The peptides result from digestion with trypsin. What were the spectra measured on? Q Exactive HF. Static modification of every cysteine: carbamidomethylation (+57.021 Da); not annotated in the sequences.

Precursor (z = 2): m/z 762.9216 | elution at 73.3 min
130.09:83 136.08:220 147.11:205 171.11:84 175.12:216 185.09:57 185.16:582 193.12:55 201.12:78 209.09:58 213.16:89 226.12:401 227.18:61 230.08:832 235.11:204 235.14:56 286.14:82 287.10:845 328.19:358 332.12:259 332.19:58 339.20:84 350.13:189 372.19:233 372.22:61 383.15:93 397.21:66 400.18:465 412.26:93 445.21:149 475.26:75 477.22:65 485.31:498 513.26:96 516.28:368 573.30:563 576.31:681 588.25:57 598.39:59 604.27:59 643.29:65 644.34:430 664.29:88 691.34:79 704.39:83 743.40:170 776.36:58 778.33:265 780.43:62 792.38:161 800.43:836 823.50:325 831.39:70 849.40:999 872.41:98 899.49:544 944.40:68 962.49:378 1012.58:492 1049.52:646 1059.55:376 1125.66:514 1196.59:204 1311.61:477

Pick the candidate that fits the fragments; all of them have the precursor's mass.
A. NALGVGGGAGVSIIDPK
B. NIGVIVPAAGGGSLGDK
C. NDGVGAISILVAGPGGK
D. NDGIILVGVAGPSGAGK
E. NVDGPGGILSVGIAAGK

D, which is NDGIILVGVAGPSGAGK. Match counts for b and y ions: 1 for A, 1 for B, 3 for C, 14 for D and 1 for E.

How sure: firm
Peak assignments:
147.11,y(1)
332.19,y(4)
516.28,y(6)
573.30,y(7)
644.34,y(8)
743.40,y(9)
800.43,y(10)
899.49,y(11)
1012.58,y(12)
1125.66,y(13)
230.08,b(2)
287.10,b(3)
400.18,b(4)
513.26,b(5)
130.09,y(1)-NH3
383.15,b(4)-NH3
372.19,a(4)
171.11,int. GI
185.09,int. PS
185.16,int. LV-CO
213.16,int. LV
226.12,int. AGP
227.18,int. II
286.14,int. DGI